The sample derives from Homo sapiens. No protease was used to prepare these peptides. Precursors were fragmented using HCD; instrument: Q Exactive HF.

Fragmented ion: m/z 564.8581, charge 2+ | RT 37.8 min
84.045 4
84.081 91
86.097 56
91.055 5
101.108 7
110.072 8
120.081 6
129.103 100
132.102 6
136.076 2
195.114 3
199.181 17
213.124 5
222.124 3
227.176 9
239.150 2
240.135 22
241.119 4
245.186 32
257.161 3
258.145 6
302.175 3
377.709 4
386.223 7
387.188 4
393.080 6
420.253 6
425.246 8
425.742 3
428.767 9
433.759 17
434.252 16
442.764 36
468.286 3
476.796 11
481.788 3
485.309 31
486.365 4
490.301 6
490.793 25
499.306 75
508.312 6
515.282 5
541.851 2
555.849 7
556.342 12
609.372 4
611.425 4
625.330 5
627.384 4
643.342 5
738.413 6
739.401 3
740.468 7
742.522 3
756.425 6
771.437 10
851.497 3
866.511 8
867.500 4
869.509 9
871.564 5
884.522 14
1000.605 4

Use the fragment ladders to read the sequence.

A neutral mass of 1127.702 Da follows from the precursor at m/z 564.8581 with charge 2+.

y ions in order from the C-terminus, measured from water plus a proton (19.018):
y1 132.102: +113.084 = L/I
y2 245.186: +113.084 = L/I
y4 486.365: +241.179 = maybe K + L/I; order not shown
y6 742.522: +256.157 = maybe K + Q; order not shown
y7 871.564: +129.042 = E
y8 1000.605: +129.041 = E
Step from the last y ion to MH+: 128.10 = K

b ladder, starting at 1.007 for a proton, read from the N-terminus:
b2 258.145: +257.138 = maybe E + K, or R + T; order not shown
b3 387.188: +129.043 = E
b4 515.282: +128.094 = K
b5 643.342: +128.060 = Q
b6 771.437: +128.095 = K
b7 884.522: +113.085 = L/I
What is left from the last b ion to MH+ less water: 226.18 = a mass that would fit L/I + L/I

Sequence matched: KEEKQKLIL (theoretical mass 1127.691 Da). Caveat: nothing in these steps tells L from I.

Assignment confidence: 99%
Peak assignments: imm. E-H2O at 84.045, imm. K-NH3 at 84.081, imm. L/I at 86.097, a1 at 101.108, y1 at 132.102, y2-H2O at 227.176, b2-H2O at 240.135, b2-NH3 at 241.119, y2 at 245.186, int KQ at 257.161, b2 at 258.145, b6-NH3²⁺ at 377.709, b6²⁺ at 386.223, b3 at 387.188, b7-H2O²⁺ at 433.759, b7-NH3²⁺ at 434.252, b7²⁺ at 442.764, y4 at 486.365, b8-H2O²⁺ at 490.301, b8-NH3²⁺ at 490.793, b8²⁺ at 499.306, b4 at 515.282, precursor-H2O²⁺ at 555.849, precursor-NH3²⁺ at 556.342, b5-H2O at 625.330, b5 at 643.342, y6 at 742.522, b6 at 771.437, b7-H2O at 866.511, b7-NH3 at 867.500, y7 at 871.564, b7 at 884.522, y8 at 1000.605